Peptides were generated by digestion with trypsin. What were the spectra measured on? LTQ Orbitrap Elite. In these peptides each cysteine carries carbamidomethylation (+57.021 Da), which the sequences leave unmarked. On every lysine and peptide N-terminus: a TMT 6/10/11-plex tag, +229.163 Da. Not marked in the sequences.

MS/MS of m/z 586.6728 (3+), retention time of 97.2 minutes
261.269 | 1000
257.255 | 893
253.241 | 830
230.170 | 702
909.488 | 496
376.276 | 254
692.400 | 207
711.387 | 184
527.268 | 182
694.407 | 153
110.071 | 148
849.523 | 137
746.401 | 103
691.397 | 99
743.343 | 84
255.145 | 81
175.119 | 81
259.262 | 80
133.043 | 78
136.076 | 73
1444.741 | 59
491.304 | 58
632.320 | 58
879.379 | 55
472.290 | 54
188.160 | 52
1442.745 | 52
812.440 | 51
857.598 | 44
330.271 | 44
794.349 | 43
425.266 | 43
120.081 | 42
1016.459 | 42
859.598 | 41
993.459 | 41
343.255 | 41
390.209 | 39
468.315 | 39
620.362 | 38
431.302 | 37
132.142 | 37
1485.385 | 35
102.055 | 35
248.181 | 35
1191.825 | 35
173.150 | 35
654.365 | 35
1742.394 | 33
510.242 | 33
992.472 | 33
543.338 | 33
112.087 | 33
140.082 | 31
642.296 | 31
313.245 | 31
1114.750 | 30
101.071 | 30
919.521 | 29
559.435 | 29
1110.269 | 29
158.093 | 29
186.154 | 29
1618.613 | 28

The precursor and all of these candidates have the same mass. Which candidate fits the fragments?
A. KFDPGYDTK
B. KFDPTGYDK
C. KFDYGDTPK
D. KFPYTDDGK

Option B.

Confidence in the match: 99%
Annotation:
120.081	imm F
136.076	imm Y
230.170	cleaved tag
376.276	y(1)
425.266	b(3)^2
491.304	y(2)
559.435	a(1)
654.365	y(3)
711.387	y(4)
812.440	y(5)
849.523	b(3)
909.488	y(6)